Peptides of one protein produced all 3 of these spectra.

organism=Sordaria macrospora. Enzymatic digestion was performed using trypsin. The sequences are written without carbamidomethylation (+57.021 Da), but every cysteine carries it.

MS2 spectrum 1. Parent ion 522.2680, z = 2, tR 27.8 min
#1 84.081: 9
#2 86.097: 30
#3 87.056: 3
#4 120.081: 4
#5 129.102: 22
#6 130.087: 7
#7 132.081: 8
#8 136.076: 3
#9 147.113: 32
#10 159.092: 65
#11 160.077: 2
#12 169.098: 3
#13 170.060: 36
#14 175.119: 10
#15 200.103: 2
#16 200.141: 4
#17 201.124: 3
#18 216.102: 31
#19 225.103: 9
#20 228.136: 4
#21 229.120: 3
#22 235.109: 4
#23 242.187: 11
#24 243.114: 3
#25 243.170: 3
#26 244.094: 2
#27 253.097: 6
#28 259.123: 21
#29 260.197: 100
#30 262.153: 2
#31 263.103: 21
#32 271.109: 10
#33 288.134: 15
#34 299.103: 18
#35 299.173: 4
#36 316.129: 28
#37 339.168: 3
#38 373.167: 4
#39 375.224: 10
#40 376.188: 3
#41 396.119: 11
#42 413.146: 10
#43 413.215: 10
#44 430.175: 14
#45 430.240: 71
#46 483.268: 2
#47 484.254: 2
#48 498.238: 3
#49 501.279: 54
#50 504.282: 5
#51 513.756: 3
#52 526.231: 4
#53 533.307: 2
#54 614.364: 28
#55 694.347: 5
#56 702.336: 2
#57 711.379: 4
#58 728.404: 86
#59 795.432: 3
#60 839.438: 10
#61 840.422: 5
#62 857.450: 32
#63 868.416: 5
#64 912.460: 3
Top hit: WENLAPASR
How sure: 99%
Assignments: y_7+ 728.404; y_4+ 430.240; imm(W) 159.092; y_5+ 501.279; y_8+ 857.450; imm(L/I) 86.097; b_2+ 316.129; y_6+ 614.364; a_2+ 288.134; b_3+ 430.175; b_3-NH3+ 413.146; y_8-H2O+ 839.438; y_4-NH3+ 413.215; y_1+ 175.119; y_8-NH3+ 840.422; internal NL-CO 200.141; internal NL 228.136; y_7-NH3+ 711.379; b_4-NH3+ 526.231; y_6-NH3++ 299.173; imm(N) 87.056; precursor-NH3++ 513.756; internal AP 169.098; internal EN 244.094; y_2+ 262.153; y_5-NH3+ 484.254; y_5-H2O+ 483.268

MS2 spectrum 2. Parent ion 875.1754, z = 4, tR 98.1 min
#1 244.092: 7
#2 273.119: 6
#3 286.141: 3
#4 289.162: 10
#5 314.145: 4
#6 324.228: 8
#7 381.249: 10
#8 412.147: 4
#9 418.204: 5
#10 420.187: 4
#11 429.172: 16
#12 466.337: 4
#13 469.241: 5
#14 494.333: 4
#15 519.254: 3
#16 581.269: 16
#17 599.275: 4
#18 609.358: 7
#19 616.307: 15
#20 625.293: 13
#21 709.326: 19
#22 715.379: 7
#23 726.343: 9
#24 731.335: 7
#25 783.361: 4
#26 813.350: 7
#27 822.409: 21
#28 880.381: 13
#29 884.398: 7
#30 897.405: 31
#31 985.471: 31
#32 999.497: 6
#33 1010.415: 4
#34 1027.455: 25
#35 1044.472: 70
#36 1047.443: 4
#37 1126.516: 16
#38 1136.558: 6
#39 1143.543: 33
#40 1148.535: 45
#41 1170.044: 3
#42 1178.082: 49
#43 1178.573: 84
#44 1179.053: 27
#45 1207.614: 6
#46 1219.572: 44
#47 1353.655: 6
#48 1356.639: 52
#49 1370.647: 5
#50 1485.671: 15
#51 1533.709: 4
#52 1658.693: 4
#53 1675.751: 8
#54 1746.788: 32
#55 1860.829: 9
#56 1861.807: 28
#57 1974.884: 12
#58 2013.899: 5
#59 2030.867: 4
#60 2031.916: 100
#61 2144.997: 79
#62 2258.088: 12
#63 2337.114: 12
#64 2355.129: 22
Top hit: ANQDPVTGNFVPLLGIDAW[Trp->Kynurenin]EHAYYLQYENR
How sure: 90%
Assignments: y_16+ 2031.916; y_17+ 2144.997; b_10+ 1044.472; y_10+ 1356.639; y_19++ 1178.082; y_8+ 1148.535; y_9+ 1219.572; b_11+ 1143.543; y_13+ 1746.788; b_9+ 897.405; y_7+ 985.471; y_14+ 1861.807; b_10-NH3+ 1027.455; y_19+ 2355.129; y_6+ 822.409; y_5+ 709.326; y_4+ 581.269; b_4+ 429.172; b_11-NH3+ 1126.516; y_11+ 1485.671; internal PVTGNF 616.307; b_6+ 625.293; b_9-NH3+ 880.381; y_18+ 2258.088; y_19-H2O+ 2337.114; y_15+ 1974.884; y_2+ 289.162; internal PLLG 381.249; b_7+ 726.343; internal PLL 324.228; y_12+ 1675.751; internal PLLGID 609.358; internal QD 244.092; internal TGN 273.119; internal PVTGN 469.241; y_3+ 418.204; y_16-H2O+ 2013.899; b_3+ 314.145; internal TGNF 420.187; b_8+ 783.361; b_4-NH3+ 412.147; internal PLLGI 494.333; internal GID 286.141

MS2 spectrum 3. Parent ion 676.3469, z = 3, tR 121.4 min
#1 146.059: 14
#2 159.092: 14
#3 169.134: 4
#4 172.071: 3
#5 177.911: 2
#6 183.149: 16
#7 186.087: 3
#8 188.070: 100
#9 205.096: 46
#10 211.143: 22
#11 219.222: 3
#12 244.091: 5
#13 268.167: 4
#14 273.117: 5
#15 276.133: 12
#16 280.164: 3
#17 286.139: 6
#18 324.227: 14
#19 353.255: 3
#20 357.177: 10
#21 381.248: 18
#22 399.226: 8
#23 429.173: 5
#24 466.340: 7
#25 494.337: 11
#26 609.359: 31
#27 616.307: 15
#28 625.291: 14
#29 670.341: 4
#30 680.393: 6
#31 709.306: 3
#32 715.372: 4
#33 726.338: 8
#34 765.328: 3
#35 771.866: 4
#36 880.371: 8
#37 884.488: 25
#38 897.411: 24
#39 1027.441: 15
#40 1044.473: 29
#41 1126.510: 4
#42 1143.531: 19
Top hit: ANQDPVTGNFVPLLGIDAW
How sure: 99%
Assignments: y_1+ 205.096; internal PLLGID 609.359; b_10+ 1044.473; y_8+ 884.488; b_9+ 897.411; internal PL 211.143; b_11+ 1143.531; internal PLLG 381.248; internal PL-CO 183.149; b_10-NH3+ 1027.441; internal PVTGNF 616.307; imm(W) 159.092; b_6+ 625.291; internal PLL 324.227; y_2+ 276.133; internal GIDA 357.177; b_9-NH3+ 880.371; b_7+ 726.338; internal LGID 399.226; internal GID 286.139; internal TGN 273.117; internal QD 244.091; b_4+ 429.173; b_11-NH3+ 1126.510; precursor-H2O+++ 670.341; b_7-NH3+ 709.306; b_2+ 186.087; internal GN 172.071

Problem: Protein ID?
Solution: Superoxide dismutase (SMACR_05700, A0A8S8ZSY2).

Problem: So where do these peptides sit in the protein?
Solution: WENLAPASR (110-118), ANQDPVTGNFVPLLGIDAW (177-195), ANQDPVTGNFVPLLGIDAWEHAYYLQYENR (177-206).

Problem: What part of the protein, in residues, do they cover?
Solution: Coverage: 39 of 229 residues, 17%.